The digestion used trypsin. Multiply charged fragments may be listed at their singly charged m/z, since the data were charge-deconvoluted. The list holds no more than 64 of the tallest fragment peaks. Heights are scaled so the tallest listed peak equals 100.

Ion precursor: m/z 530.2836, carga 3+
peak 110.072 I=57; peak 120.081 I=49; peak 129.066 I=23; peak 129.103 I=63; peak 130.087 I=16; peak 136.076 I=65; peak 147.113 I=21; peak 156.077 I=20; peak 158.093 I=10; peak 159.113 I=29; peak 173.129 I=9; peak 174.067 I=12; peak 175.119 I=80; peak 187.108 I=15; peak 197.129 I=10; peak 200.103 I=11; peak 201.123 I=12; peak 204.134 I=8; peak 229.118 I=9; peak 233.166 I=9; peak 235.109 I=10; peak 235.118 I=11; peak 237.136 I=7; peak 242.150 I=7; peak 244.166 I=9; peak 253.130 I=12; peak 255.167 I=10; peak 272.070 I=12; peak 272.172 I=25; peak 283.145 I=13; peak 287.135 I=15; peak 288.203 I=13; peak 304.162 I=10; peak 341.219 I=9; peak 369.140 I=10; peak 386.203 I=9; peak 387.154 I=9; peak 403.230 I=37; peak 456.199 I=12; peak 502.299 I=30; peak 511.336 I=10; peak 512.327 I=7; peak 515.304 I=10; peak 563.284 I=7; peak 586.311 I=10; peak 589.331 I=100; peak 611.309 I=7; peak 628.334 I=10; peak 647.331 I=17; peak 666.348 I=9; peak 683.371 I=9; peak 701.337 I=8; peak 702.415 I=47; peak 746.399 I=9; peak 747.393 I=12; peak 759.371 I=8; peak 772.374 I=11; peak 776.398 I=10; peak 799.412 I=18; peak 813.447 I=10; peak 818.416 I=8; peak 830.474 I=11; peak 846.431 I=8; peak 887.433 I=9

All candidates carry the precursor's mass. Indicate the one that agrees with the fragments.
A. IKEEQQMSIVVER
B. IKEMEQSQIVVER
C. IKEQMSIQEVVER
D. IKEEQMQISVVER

D, IKEEQMQISVVER. For the b and y ions, the match counts are 7 for A, 6 for B, 4 for C and 10 for D.

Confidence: 0.98
Peak assignments:
175.119: y1+
304.162: y2+
403.230: y3+
502.299: y4+
589.331: y5+
702.415: y6+
830.474: y7+
628.334: b5+
759.371: b6+
887.433: b7+
158.093: y1-NH3+
287.135: y2-NH3+
386.203: y3-NH3+
813.447: y7-NH3+
611.309: b5-NH3+
369.140: int(EEQ-H2O)
387.154: int(EEQ)